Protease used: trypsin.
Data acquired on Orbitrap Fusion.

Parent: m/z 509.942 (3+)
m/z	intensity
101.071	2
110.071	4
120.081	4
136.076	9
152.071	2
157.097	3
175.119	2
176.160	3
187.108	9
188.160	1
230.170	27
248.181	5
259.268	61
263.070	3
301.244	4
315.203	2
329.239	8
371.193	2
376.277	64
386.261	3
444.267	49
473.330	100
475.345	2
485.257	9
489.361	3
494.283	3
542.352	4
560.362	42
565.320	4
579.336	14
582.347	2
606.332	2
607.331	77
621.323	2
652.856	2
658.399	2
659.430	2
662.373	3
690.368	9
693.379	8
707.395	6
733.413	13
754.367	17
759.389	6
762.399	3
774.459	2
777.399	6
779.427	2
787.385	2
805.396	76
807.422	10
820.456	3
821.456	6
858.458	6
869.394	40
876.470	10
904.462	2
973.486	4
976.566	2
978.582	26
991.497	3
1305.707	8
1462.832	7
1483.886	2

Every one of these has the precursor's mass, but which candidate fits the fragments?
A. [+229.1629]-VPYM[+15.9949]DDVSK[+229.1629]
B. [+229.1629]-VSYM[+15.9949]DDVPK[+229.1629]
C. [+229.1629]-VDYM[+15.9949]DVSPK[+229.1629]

C fits best. The counts of b and y ions that match are 2 for A, 4 for B and 10 for C.

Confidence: 99%
Assignments: 376.277 -> y1 +K[+229.1629], 473.330 -> y2 +P, 560.362 -> y3 +S, 659.430 -> y4 +V, 774.459 -> y5 +D, 329.239 -> b1 +[+229.1629]-V, 444.267 -> b2 +D, 607.331 -> b3 +Y, 754.367 -> b4 +M[+15.9949], 869.394 -> b5 +D, 542.352 -> y3-H2O, 904.462 -> y6-NH3, 690.368 -> b4-CH4SO, 805.396 -> b5-CH4SO, 991.497 -> b7-CH4SO, 301.244 -> a1, 579.336 -> a3, 187.108 -> internal VS, 263.070 -> internal M[+15.9949]D, 136.076 -> imm Y, 230.170 -> intact tag